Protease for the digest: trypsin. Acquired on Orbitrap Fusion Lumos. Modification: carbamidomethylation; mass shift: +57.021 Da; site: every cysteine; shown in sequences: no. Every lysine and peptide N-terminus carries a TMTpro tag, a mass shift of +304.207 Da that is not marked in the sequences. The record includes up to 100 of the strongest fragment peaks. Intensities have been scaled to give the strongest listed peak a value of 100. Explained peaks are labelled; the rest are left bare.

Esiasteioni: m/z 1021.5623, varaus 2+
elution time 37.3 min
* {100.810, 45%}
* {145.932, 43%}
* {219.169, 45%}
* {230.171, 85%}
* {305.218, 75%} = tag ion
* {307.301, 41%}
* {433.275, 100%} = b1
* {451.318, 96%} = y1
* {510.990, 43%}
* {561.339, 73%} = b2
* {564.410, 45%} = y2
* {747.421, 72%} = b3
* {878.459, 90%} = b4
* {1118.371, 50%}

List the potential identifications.
1) QQWMANQSEALK | very strong, 99%

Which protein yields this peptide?
Probable E3 ubiquitin-protein ligase IRF2BPL (Irf2bpl, Q8K3X4), residues 546 to 557.

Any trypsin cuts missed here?
None present.

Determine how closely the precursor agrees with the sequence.
Theoretical m/z 1021.5529; mass error +9.2 ppm.